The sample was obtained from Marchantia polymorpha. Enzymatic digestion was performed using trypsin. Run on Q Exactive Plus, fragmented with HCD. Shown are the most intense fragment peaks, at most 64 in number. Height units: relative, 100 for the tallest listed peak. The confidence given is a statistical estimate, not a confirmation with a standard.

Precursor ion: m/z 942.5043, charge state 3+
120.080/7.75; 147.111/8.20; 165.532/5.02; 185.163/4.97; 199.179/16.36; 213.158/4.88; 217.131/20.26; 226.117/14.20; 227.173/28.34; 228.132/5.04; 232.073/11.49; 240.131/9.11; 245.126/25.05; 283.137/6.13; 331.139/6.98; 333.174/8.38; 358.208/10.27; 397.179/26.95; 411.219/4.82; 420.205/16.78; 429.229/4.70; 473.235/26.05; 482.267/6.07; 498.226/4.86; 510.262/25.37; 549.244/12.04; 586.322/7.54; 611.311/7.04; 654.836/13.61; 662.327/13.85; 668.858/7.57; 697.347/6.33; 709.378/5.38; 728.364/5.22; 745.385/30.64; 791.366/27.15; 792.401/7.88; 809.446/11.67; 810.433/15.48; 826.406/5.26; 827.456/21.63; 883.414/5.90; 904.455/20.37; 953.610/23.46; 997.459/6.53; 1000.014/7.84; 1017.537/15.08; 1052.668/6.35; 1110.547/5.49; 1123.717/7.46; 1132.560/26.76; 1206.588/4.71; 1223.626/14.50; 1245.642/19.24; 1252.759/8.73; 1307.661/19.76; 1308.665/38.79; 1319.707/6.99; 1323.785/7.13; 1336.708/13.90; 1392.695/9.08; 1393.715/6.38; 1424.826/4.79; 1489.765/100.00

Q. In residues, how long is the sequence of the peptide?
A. 27 residues.

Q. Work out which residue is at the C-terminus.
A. Lysine, K.

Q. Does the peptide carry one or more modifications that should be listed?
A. Modifications to report: none.

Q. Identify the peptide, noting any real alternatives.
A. {"LLLNGSGATPQGNIPFLDLLEIESGEK": "99%"}

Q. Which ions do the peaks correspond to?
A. [(1489.765, "y13"), (745.385, "y13 2+"), (227.173, "b2"), (791.366, "y7"), (397.179, "internal-PQGN"), (1132.560, "y10"), (473.235, "internal-PFLD"), (510.262, "internal-PQGNI"), (245.126, "internal-PF"), (827.456, "b9"), (904.455, "y8"), (217.131, "internal-PF-CO"), (1245.642, "y11"), (420.205, "y4"), (199.179, "a2"), (810.433, "b9-NH3"), (1017.537, "y9"), (1223.626, "b13"), (226.117, "internal-PQ"), (1336.708, "b14"), (662.327, "y6"), (549.244, "y5"), (809.446, "b9-H2O"), (358.208, "internal-IPF"), (333.174, "y3"), (147.111, "y1"), (1000.014, "y18 2+"), (120.080, "imm. F"), (586.322, "internal-PFLDL"), (283.137, "internal-PQG"), (709.378, "b8-NH3"), (228.132, "internal-LN"), (1206.588, "b13-NH3")]